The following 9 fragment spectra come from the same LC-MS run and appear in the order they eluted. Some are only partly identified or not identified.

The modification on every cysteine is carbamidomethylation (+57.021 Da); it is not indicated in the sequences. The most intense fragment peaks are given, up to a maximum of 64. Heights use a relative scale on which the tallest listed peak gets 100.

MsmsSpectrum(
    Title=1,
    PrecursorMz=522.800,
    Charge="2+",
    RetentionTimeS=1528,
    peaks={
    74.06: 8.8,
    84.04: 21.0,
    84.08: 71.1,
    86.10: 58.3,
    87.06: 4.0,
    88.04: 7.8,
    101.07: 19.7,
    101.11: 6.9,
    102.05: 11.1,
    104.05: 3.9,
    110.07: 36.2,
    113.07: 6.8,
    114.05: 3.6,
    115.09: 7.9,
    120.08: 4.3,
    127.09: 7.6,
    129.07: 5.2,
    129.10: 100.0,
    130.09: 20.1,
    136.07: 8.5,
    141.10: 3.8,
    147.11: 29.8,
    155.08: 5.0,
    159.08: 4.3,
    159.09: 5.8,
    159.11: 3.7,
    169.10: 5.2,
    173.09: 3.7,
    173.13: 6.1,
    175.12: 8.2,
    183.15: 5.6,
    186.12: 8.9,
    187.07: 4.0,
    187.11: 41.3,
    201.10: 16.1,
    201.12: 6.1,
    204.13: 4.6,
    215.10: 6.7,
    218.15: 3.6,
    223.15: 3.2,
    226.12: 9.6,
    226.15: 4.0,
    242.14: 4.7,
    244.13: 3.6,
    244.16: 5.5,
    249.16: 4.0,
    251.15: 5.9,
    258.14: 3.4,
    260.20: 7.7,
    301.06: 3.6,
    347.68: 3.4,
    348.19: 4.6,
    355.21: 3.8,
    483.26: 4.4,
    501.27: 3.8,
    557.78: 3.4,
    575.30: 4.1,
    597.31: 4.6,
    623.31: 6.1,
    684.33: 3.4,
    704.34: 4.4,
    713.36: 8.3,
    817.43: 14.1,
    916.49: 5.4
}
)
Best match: KVLEGEELK
Chance of being right: 99%
Alternative assignments: nothing close
Fragment matches: 147.11 (y1), 260.20 (y2), 575.30 (y5), 704.34 (y6), 817.43 (y7), 916.49 (y8), 129.10 (y1-H2O), 130.09 (y1-NH3), 101.11 (a1), 84.04 (immonium E-H2O), 84.08 (immonium K-NH3), 86.10 (immonium L/I), 102.05 (immonium E)

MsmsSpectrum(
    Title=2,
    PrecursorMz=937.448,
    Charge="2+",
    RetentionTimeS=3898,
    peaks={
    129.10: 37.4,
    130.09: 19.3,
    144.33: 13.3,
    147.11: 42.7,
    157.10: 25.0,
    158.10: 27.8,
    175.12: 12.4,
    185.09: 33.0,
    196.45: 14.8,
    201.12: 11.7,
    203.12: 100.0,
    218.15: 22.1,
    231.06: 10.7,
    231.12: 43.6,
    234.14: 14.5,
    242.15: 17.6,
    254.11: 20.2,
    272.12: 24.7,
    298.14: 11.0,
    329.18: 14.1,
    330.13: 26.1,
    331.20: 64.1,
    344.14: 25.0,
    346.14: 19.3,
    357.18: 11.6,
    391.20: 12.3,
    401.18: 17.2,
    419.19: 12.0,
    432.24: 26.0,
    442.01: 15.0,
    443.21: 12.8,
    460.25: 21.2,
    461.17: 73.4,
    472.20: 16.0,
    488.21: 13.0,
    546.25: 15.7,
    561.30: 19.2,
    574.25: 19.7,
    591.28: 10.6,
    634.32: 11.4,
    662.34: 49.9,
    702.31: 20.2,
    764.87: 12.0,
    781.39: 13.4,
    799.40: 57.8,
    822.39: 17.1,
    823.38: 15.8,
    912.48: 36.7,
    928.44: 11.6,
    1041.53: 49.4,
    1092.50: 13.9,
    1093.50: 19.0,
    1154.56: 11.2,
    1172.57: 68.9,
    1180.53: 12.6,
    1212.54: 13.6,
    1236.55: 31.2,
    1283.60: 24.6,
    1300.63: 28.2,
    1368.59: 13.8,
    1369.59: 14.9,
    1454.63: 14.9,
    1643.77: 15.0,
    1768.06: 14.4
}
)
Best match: MVDDLQMELHTTNQAK
Chance of being right: 90%
Alternative assignments: nothing close
Fragment matches: 147.11 (y1), 218.15 (y2), 460.25 (y4), 561.30 (y5), 662.34 (y6), 799.40 (y7), 912.48 (y8), 1041.53 (y9), 1172.57 (y10), 1300.63 (y11), 764.87 (y13²⁺), 1643.77 (y14), 822.39 (y14²⁺), 231.12 (b2), 346.14 (b3), 461.17 (b4), 574.25 (b5), 702.31 (b6), 1212.54 (b10), 129.10 (y1-H2O), 130.09 (y1-NH3), 201.12 (y2-NH3), 329.18 (y3-NH3), 781.39 (y7-H2O), 1154.56 (y10-H2O), 1283.60 (y11-NH3), 203.12 (a2), 546.25 (a5), 231.06 (int(DD)), 242.15 (int(LQ)), 330.13 (int(VDD)), 344.14 (int(DDL)), 357.18 (int(DLQ)), 443.21 (int(VDDL)), 472.20 (int(DDLQ)), 488.21 (int(DLQM))

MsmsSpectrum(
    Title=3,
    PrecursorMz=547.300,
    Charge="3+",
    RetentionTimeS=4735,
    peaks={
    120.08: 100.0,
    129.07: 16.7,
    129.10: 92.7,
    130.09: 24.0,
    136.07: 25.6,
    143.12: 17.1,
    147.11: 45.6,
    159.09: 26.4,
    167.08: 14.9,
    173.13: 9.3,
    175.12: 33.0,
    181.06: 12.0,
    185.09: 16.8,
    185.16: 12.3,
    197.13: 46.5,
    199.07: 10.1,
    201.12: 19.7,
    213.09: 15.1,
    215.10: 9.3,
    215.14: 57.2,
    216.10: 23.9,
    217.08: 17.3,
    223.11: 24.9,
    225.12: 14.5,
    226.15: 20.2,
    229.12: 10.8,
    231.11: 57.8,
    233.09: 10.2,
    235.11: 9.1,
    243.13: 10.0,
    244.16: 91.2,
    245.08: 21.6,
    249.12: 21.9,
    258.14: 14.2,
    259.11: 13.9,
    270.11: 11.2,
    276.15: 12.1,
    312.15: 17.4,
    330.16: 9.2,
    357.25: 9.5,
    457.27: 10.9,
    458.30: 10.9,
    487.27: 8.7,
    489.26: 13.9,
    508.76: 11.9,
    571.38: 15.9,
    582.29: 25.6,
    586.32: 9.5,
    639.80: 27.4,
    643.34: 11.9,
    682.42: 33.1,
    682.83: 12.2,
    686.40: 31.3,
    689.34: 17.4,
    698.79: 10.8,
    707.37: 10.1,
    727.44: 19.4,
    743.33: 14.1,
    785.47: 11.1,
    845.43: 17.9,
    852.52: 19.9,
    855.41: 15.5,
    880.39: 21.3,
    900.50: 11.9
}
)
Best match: SQKLEGPDVDLTLPK
Chance of being right: 99%
Alternative assignments: nothing close
Fragment matches: 147.11 (y1), 244.16 (y2), 357.25 (y3), 458.30 (y4), 571.38 (y5), 686.40 (y6), 785.47 (y7), 900.50 (y8), 216.10 (b2), 457.27 (b4), 586.32 (b5), 643.34 (b6), 855.41 (b8), 129.10 (y1-H2O), 130.09 (y1-NH3), 226.15 (y2-H2O), 199.07 (b2-NH3), 270.11 (int(GPD)), 312.15 (int(PDV)), 330.16 (int(DLT))

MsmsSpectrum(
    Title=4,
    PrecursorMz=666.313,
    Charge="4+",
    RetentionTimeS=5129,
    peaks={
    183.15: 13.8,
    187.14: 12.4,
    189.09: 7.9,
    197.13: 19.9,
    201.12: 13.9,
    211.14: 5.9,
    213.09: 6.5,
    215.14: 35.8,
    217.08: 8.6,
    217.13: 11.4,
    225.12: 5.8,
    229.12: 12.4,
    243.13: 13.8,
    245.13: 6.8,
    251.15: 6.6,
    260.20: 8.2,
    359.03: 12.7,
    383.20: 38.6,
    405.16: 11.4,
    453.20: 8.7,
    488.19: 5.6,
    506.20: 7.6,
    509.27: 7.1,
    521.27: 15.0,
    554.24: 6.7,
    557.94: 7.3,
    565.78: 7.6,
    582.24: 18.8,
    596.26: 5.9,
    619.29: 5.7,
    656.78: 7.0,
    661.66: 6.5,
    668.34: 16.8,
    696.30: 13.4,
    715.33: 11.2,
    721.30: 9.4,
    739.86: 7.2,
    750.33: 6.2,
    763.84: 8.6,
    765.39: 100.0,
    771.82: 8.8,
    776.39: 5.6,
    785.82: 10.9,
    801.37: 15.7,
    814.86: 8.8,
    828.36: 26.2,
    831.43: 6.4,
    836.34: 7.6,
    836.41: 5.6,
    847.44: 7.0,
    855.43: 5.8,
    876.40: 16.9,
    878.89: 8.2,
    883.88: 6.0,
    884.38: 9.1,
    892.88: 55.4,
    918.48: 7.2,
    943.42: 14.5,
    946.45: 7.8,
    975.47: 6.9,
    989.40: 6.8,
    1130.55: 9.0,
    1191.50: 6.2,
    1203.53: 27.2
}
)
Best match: LTESYNSHRDPPEEEIPFCTLK
Chance of being right: 90%
Alternative assignments: nothing close
Fragment matches: 260.20 (y2), 521.27 (y4), 668.34 (y5), 765.39 (y6), 383.20 (y6²⁺), 215.14 (b2), 1203.53 (b10), 763.84 (b13²⁺), 828.36 (b14²⁺), 892.88 (b15²⁺), 197.13 (b2-H2O), 883.88 (b15-H2O²⁺), 884.38 (b15-NH3²⁺), 187.14 (a2), 183.15 (int(IP-CO)), 189.09 (int(ES-CO)), 211.14 (int(IP)), 213.09 (int(DP)), 217.08 (int(ES)), 217.13 (int(PF-CO)), 225.12 (int(EI-H2O)), 243.13 (int(EI)), 245.13 (int(PF)), 405.16 (int(PFC)), 453.20 (int(PPEE)), 506.20 (int(PFCT)), 582.24 (int(PPEEE)), 619.29 (int(PFCTL))

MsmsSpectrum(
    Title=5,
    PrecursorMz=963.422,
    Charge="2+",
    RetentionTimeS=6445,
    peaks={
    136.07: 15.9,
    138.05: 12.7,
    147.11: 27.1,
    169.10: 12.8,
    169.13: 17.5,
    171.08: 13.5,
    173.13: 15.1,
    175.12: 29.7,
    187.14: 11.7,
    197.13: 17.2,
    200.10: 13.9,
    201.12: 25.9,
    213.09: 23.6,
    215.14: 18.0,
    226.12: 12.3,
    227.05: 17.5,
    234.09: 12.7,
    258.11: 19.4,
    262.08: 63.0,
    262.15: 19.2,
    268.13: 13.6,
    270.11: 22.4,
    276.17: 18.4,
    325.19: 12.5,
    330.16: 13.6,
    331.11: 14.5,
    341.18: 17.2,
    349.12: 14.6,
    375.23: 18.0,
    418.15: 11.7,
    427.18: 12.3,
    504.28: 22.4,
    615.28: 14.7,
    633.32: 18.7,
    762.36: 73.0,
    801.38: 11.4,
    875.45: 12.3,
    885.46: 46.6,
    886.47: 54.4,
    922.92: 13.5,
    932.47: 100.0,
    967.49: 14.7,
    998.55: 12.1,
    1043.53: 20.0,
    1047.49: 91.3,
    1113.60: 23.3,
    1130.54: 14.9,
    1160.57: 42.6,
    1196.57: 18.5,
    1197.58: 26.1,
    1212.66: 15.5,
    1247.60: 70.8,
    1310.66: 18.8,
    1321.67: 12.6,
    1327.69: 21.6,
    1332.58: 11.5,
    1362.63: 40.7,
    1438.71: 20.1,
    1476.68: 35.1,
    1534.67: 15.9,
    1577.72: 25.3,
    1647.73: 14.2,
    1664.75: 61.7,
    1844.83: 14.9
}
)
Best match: TCSTNDSLDGIEEELSR
Chance of being right: 99%
Alternative assignments: nothing close
Fragment matches: 175.12 (y1), 262.15 (y2), 375.23 (y3), 504.28 (y4), 633.32 (y5), 762.36 (y6), 875.45 (y7), 932.47 (y8), 1047.49 (y9), 1160.57 (y10), 1247.60 (y11), 1362.63 (y12), 1476.68 (y13), 1577.72 (y14), 1664.75 (y15), 262.08 (b2), 349.12 (b3), 1647.73 (y15-NH3), 331.11 (b3-H2O), 234.09 (a2), 173.13 (int(SL-CO)), 201.12 (int(SL)), 330.16 (int(ELS)), 418.15 (int(STND))
Further peaks fit a co-eluting peptide: AQSATIGDTLSPAAATTAEEAMSVSHDTR (3+), giving 200.10 (b2), 276.17 (y2), 615.28 (y5), 801.38 (y7), 1332.58 (y12), 1534.67 (y14), 1844.83 (y18)

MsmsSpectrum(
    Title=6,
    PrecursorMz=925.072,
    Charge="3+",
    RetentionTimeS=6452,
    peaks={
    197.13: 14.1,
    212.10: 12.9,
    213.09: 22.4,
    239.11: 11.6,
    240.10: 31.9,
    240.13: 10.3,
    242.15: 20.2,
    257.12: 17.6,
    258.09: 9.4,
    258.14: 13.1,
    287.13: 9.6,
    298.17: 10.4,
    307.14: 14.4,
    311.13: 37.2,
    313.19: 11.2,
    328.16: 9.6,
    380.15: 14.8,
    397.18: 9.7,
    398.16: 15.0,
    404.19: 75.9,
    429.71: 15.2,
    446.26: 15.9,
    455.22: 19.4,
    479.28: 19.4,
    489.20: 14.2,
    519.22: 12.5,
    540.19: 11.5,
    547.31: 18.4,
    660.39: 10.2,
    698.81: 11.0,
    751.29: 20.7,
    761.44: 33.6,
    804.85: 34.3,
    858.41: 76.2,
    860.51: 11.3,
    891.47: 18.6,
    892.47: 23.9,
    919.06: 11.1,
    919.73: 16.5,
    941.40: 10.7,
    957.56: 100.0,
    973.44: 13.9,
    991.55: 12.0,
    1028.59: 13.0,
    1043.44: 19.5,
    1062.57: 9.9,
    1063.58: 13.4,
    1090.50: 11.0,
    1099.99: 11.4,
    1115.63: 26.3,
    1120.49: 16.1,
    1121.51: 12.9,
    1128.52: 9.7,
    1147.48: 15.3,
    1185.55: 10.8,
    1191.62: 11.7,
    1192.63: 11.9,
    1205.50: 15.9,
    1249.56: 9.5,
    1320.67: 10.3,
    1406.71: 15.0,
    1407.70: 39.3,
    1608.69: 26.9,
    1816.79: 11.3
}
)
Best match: QQASCLGFSGEPDFEFDPNKDPCK
Chance of being right: 90%
Alternative assignments: nothing close
Fragment matches: 307.14 (y2), 404.19 (y3), 519.22 (y4), 858.41 (y7), 429.71 (y7²⁺), 973.44 (y8), 1120.49 (y9), 1249.56 (y10), 698.81 (y11²⁺), 1608.69 (y13), 804.85 (y13²⁺), 941.40 (y16²⁺), 1043.44 (y18²⁺), 1099.99 (y19²⁺), 257.12 (b2), 328.16 (b3), 239.11 (b2-H2O), 240.10 (b2-NH3), 311.13 (b3-NH3), 397.18 (b4-H2O), 398.16 (b4-NH3), 1147.48 (b11-H2O), 919.06 (parent-H2O³⁺), 212.10 (int(PN)), 213.09 (int(PD)), 258.09 (int(PC)), 287.13 (int(QAS)), 455.22 (int(DPNK)), 489.20 (int(EPDF)), 751.29 (int(PDFEFD))
Further peaks fit a co-eluting peptide: GAGETTGVVHFEQESESAPVTLTGEIK (3+), giving 446.26 (y4), 547.31 (y5), 660.39 (y6), 761.44 (y7), 860.51 (y8), 957.56 (y9), 1028.59 (y10), 1115.63 (y11), 1185.55 (b12), 1816.79 (b18)

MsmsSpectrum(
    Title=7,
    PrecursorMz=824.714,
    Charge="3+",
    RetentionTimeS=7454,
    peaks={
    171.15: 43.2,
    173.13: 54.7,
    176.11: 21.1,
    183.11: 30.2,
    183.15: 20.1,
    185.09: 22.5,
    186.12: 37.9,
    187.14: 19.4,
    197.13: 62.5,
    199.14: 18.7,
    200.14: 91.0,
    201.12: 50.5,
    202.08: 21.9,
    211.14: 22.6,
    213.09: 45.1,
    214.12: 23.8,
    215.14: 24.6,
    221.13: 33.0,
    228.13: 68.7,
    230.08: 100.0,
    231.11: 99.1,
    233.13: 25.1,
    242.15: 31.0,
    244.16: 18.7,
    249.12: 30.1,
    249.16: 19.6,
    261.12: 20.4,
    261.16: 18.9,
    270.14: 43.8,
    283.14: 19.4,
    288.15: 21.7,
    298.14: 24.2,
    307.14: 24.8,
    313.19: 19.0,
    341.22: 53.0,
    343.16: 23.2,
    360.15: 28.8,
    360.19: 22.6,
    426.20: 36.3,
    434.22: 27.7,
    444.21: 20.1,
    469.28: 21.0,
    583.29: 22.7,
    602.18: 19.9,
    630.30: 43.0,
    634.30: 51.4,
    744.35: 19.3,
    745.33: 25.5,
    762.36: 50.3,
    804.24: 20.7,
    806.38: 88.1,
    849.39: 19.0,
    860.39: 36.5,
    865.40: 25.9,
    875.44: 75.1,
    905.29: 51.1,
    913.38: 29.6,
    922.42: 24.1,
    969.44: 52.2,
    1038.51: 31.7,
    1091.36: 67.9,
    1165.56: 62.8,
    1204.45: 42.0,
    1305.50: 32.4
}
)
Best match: NLLQVADYCENNYLQAEDTAK
Chance of being right: 90%
Alternative assignments: nothing close
Fragment matches: 434.22 (y4), 634.30 (y6), 762.36 (y7), 875.44 (y8), 1038.51 (y9), 228.13 (b2), 341.22 (b3), 469.28 (b4), 201.12 (y2-NH3), 744.35 (y7-H2O), 745.33 (y7-NH3), 200.14 (a2), 313.19 (int(LQA))

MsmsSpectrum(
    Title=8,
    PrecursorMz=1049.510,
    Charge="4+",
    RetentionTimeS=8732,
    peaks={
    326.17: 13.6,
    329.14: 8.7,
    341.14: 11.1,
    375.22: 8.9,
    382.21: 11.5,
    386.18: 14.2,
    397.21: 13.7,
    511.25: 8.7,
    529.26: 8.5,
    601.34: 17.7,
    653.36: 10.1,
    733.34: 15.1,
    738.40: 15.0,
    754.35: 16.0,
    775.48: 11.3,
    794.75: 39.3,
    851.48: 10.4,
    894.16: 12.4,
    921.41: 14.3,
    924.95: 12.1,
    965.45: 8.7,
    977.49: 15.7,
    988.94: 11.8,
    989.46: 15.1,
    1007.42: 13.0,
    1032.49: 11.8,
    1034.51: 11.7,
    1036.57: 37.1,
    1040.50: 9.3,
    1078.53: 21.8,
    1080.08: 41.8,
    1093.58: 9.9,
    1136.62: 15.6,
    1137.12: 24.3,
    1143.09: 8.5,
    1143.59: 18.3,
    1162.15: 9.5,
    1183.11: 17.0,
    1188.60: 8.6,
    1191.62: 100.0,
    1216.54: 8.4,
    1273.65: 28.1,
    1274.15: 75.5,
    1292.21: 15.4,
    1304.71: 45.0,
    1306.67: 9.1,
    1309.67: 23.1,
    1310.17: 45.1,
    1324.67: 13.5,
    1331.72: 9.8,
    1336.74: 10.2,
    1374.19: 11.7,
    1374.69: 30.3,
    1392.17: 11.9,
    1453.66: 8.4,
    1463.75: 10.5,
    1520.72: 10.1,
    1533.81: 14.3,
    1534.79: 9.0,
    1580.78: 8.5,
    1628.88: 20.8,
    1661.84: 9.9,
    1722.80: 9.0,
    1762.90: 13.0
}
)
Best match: TDLGNMPLDALSALGDSLAADTPRPELPEVKPEDM[Oxidation]VSEGK
Chance of being right: 60%
Alternative assignments: MNMDRMGPGPNGPMVNIPPSLMNNPNIPNEIIHGLQAGR at M+1 (15%)
Fragment matches for the first candidate: 1007.42 (y9), 1392.17 (y26²⁺), 1188.60 (y34³⁺)

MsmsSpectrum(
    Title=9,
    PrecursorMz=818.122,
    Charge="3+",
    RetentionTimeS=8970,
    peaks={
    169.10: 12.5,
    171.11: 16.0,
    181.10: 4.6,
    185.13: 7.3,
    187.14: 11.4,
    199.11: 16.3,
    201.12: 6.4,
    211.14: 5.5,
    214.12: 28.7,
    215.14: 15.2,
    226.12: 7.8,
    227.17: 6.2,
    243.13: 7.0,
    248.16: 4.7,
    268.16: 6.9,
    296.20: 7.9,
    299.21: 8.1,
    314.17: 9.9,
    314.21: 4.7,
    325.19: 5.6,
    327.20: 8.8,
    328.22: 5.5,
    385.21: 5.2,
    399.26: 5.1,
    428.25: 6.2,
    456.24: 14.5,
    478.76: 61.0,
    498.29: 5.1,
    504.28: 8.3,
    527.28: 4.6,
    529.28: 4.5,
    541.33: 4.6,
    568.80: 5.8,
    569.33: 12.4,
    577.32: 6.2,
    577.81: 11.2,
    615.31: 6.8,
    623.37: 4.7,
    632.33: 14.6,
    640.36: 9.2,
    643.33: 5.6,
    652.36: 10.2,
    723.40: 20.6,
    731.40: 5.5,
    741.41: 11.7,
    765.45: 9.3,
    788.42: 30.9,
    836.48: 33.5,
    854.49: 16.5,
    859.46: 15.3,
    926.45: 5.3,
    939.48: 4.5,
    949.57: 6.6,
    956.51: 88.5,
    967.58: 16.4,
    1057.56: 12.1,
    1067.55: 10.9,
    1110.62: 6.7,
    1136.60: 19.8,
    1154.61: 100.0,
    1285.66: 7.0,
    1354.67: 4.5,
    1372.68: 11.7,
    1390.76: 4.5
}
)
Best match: AAALELATLLLSMPTPAGVQQQTK
Chance of being right: 99%
Alternative assignments: nothing close
Fragment matches: 248.16 (y2), 504.28 (y4), 632.33 (y5), 731.40 (y6), 788.42 (y7), 859.46 (y8), 956.51 (y9), 478.76 (y9²⁺), 1057.56 (y10), 529.28 (y10²⁺), 1154.61 (y11), 577.81 (y11²⁺), 1285.66 (y12), 643.33 (y12²⁺), 1372.68 (y13), 214.12 (b3), 327.20 (b4), 456.24 (b5), 569.33 (b6), 640.36 (b7), 741.41 (b8), 854.49 (b9), 967.58 (b10), 615.31 (y5-NH3), 939.48 (y9-NH3), 1136.60 (y11-H2O), 568.80 (y11-H2O²⁺), 1354.67 (y13-H2O), 723.40 (b8-H2O), 836.48 (b9-H2O), 949.57 (b10-H2O), 299.21 (a4), 428.25 (a5), 541.33 (a6), 169.10 (int(PA)), 171.11 (int(PT-CO)), 181.10 (int(PT-H2O)), 185.13 (int(AL)), 187.14 (int(TL-CO)), 199.11 (int(PT)), 201.12 (int(LS)), 215.14 (int(TL)), 226.12 (int(PAG)), 227.17 (int(LL)), 243.13 (int(LE)), 296.20 (int(LLS-H2O)), 314.17 (int(ALE)), 314.21 (int(LLS)), 325.19 (int(PAGV)), 328.22 (int(TLL)), 385.21 (int(AALE)), 399.26 (int(LATL))

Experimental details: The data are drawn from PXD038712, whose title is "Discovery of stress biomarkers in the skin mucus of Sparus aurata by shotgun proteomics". Origin (species): Sparus aurata. Conditions of this sample: material: skin mucus; treatment: hypoxia. Proteins were digested with trypsin. The instrument used was Q Exactive.